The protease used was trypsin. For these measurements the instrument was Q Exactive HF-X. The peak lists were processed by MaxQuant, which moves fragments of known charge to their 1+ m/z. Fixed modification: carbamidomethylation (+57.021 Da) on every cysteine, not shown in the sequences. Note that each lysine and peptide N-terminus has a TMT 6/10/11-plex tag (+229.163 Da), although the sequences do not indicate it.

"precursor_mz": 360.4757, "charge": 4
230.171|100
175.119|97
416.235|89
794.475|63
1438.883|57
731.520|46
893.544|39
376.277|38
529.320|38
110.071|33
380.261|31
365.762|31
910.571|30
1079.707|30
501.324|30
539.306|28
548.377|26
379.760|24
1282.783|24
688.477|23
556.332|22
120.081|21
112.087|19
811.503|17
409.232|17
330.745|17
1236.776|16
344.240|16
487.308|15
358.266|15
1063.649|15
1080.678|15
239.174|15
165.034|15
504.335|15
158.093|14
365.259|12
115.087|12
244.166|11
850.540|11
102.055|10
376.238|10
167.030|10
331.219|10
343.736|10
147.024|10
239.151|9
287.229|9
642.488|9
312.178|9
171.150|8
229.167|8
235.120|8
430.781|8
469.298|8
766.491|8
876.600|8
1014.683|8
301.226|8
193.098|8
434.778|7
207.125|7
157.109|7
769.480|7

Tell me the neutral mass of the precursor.
Multiplying (m/z − 1.00728) by 4 gives a neutral mass of 1437.874 Da.

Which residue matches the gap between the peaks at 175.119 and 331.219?
Spacing 156.100 -> arginine (R), residue mass 156.101.

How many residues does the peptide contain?
Length: 10 residues.

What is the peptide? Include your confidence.
EGLVVRPQRR, very strong

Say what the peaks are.
mz,ion
175.119,y1
331.219,y2
556.332,y4
811.503,y6
910.571,y7
1080.678,y9
416.235,b2
529.320,b3
157.109,y1-H2O
158.093,y1-NH3
539.306,y4-NH3
794.475,y6-NH3
893.544,y7-NH3
1063.649,y9-NH3
501.324,a3
1438.883,prec
102.055,immonium E
112.087,immonium R-NH3
230.171,tag ion

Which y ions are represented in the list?
y1, y2, y4, y6, y7 and y9.

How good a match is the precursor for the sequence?
Against the calculated m/z of 360.4756, the error is +0.4 ppm.

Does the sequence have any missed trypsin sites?
Yes, 1: after R9.